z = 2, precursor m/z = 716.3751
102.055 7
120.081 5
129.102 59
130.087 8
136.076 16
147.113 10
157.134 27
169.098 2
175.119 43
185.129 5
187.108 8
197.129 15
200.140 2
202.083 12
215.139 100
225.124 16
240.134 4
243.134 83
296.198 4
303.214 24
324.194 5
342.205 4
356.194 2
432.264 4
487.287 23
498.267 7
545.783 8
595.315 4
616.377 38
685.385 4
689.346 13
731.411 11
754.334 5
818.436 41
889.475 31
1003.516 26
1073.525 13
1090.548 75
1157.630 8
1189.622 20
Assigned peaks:
175.119,y_1
303.214,y_2
432.264,y_3
616.377,y_5
731.411,y_6
818.436,y_7
889.475,y_8
1003.516,y_9
1090.548,y_10
545.783,y_10(2+)
1189.622,y_11
595.315,y_11(2+)
243.134,b_2
342.205,b_3
1073.525,y_10-17
225.124,b_2-18
324.194,b_3-18
102.055,a_1
215.139,a_2
157.134,internal AL-28
169.098,internal VS-18
185.129,internal AL
187.108,internal VS
202.083,internal SN
Peptide candidates:
* ELVSNASDALEKR (prob. 0.99)
Modifications: none
Chemical formula: C59H102N18O23
Calculated mass: 1430.7365 Da
Precursor error: -0.6 ppm
Share of listed intensity explained: 77%
Bond coverage: 10 of 12
Protein: Heat shock protein (LMXM_32_2390, E9B478)
Protein positions: 28-40
Protein's organism: Leishmania mexicana
Residues the ladder does not order: E1-L2, A9-L10

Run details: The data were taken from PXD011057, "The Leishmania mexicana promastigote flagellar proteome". Sample from Leishmania mexicana MHOM/GT/2001/U1103. Sample details: run type: fraction series; time: promastigote stage; material: deflagellated cell bodies; extract: detergent-soluble (1% octylglucoside supernatant); fraction: gel slice 3. The proteins were cleaved with trypsin. The measurements were made on Q Exactive.